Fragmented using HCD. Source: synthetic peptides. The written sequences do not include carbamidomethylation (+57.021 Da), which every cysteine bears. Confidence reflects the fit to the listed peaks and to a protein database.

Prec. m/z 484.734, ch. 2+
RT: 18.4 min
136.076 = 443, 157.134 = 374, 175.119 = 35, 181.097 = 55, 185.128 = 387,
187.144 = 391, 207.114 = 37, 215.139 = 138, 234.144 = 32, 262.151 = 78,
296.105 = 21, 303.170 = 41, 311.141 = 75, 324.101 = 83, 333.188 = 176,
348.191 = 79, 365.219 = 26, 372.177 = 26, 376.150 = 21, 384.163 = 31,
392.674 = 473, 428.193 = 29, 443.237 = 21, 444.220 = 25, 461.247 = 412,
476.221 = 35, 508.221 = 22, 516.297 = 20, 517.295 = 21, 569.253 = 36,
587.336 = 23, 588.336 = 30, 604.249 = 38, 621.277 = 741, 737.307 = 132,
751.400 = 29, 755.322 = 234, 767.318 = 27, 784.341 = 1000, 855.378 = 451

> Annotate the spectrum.
175.119 (y1 +R), 262.151 (y2 +S), 333.188 (y3 +A), 461.247 (y4 +Q), 621.277 (y5 +C), 311.141 (y5(2+)), 784.341 (y6 +Y), 392.674 (y6(2+)), 855.378 (y7 +A), 428.193 (y7(2+)), 185.128 (b2 +LA), 348.191 (b3 +Y), 508.221 (b4 +C), 443.237 (y4-H2O), 444.220 (y4-NH3), 604.249 (y5-NH3), 767.318 (y6-NH3), 384.163 (y6-NH3(2+)), 157.134 (a2), 476.221 (p-NH3(2+)), 296.105 (internal YC-CO), 324.101 (internal YC), 136.076 (imm Y)

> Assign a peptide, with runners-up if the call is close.
- LAYCQASR, 0.99

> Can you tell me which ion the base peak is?
The peak at m/z 784.341 belongs to y6, i.e. the last 6 residues (YCQASR), charge 1+.

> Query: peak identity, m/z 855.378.
For m/z 855.378, the assignment is y7: the last 7 residues (AYCQASR), charge 1+.